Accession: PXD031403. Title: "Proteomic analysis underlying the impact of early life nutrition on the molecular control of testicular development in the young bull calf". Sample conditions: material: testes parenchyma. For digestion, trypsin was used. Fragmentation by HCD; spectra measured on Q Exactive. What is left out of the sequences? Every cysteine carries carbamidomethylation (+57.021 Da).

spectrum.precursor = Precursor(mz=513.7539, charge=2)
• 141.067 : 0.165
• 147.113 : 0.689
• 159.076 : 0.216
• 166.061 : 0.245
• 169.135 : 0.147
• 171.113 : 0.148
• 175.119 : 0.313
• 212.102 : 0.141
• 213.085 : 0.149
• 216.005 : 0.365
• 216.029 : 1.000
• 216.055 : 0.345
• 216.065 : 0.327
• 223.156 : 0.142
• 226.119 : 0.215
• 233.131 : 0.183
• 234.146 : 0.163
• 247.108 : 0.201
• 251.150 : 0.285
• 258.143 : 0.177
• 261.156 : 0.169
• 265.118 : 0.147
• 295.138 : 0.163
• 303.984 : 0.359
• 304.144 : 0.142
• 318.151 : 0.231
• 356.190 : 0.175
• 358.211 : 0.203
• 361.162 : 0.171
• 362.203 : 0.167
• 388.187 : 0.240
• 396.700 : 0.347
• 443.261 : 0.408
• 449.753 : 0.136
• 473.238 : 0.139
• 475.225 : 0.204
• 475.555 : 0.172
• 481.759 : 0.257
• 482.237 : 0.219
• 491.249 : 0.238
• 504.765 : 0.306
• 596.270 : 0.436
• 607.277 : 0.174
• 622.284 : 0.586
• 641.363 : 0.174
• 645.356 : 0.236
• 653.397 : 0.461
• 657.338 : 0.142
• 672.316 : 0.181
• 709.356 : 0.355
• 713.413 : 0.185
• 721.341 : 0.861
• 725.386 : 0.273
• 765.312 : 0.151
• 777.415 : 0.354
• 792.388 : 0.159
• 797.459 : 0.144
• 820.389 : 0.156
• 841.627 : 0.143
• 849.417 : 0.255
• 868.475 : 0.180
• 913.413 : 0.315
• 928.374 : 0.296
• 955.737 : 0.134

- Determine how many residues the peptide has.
  Residue count: 9.

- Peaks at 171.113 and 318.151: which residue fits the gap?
  The interval measures 147.038 and matches methionine (M) with oxidation, residue mass 147.035.

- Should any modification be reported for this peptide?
  Yes, oxidation on M3 and oxidation on M7.

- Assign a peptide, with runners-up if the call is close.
  LGM[+15.9949]LNTM[+15.9949]SK
Confidence: 0.99

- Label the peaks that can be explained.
  147.113 [y1], 234.146 [y2], 482.237 [y4], 596.270 [y5], 709.356 [y6], 913.413 [y8], 171.113 [b2], 318.151 [b3], 645.356 [y6-CH4SO], 792.388 [y7-CH4SO], 849.417 [y8-CH4SO]
Likely interfering peptide: KTETM[+15.9949]NVVMETNK, charge 3, m/z 514.25; its peaks: 261.156 [y2], 362.203 [y3], 491.249 [y4], 607.277 [b5], 622.284 [y5], 820.389 [b7]